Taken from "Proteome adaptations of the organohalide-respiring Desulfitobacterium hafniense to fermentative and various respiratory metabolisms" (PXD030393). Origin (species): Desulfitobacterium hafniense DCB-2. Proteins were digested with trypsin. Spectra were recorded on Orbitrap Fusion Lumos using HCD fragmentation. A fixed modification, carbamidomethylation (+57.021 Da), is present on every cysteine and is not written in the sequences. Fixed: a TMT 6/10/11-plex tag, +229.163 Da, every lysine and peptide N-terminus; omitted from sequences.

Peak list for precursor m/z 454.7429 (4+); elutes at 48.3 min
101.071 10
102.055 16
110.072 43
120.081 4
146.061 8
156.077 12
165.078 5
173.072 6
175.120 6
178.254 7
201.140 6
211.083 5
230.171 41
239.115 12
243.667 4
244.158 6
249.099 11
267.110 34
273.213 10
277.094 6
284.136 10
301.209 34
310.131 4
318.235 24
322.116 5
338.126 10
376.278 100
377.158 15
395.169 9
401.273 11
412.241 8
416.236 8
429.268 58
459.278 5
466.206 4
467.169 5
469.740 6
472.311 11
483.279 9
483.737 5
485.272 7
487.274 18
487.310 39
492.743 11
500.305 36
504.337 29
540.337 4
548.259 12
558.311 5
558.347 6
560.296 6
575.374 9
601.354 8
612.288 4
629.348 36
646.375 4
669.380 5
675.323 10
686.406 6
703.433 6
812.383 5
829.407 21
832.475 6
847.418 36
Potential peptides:
- AQAEW(diox)HEQAQK [90%]
PTMs: dioxidation on W5
Chemical formula: C73[13C]8H124N20[15N]2O25
Monoisotopic mass: 1814.9317 Da
Precursor mass error: +5.9 ppm
Cleavages seen: 10 of 10
From protein: Major membrane immunogen, membrane-anchored lipoprotein (Dhaf_1503, B8FP30)
Taxon: Desulfitobacterium hafniense
Precursor neutral mass: 1814.942 Da
Matched peaks:
101.071 10 immonium Q
102.055 16 immonium E
110.072 43 immonium H
120.081 4 ?
146.061 8 ?
156.077 12 ?
165.078 5 ?
173.072 6 ?
175.120 6 ?
178.254 7 ?
201.140 6 ?
211.083 5 ?
230.171 41 intact tag
239.115 12 internal HE-CO
243.667 4 ?
244.158 6 y2-NH3²⁺
249.099 11 internal HE-H2O
267.110 34 internal HE
273.213 10 a1
277.094 6 ?
284.136 10 ?
301.209 34 b1
310.131 4 ?
318.235 24 ?
322.116 5 ?
338.126 10 ?
376.278 100 y1
377.158 15 internal HEQ-H2O
395.169 9 internal HEQ
401.273 11 a2
412.241 8 b2-NH3
416.236 8 ?
429.268 58 b2
459.278 5 ?
466.206 4 internal HEQA
467.169 5 ?
469.740 6 ?
472.311 11 a3
483.279 9 b3-NH3
483.737 5 b6-H2O²⁺
485.272 7 y6²⁺
487.274 18 ?
487.310 39 y2-NH3
492.743 11 b6²⁺
500.305 36 b3
504.337 29 y2
540.337 4 ?
548.259 12 b7-H2O²⁺
558.311 5 ?
558.347 6 y3-NH3
560.296 6 ?
575.374 9 y3
601.354 8 a4
612.288 4 b8-H2O²⁺
629.348 36 b4
646.375 4 ?
669.380 5 ?
675.323 10 ?
686.406 6 y4-NH3
703.433 6 y4
812.383 5 ?
829.407 21 b5-H2O
832.475 6 y5
847.418 36 b5